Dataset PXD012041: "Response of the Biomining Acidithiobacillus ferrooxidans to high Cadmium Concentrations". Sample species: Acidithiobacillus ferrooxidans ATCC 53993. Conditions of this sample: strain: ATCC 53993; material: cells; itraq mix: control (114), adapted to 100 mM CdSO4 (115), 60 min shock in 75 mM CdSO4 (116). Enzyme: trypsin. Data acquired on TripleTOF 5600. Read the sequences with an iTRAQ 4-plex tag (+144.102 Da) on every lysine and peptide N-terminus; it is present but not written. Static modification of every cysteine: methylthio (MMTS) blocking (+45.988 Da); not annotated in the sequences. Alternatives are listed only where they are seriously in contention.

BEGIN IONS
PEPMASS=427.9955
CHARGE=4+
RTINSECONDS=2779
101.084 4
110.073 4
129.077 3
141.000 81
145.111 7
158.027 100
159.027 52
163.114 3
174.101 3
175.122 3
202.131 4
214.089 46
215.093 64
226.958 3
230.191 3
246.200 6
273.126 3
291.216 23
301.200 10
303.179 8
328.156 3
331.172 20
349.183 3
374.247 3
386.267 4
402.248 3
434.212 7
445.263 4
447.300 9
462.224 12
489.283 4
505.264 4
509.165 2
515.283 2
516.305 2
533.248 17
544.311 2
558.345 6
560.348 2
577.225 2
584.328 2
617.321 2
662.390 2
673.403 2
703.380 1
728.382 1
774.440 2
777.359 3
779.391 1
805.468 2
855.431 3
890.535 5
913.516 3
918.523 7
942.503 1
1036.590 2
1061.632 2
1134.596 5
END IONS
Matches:
1. GEMALKTDQGVK: 99%
PTMs: only the fixed ones; Intensity explained: 19%; Protein: Dihydrolipoamide acetyltransferase component of pyruvate dehydrogenase complex (DN052_11580, A0A2W1K2N6); Residues: 605-616; Taxon: Acidithiobacillus ferrooxidans; Measured neutral mass: 1707.953 Da; Stretches of unproven order: M3-A4, L5-K6, T7-D8, G10-V11
What each peak is: 202.131 is b1+, 291.216 is y1+, 303.179 is a2+, 331.172 is b2+, 434.212 is a3+, 447.300 is y3+, 533.248 is b4+, 558.345 is y4-NH3+, 890.535 is a6+, 918.523 is b6+, 1134.596 is b8+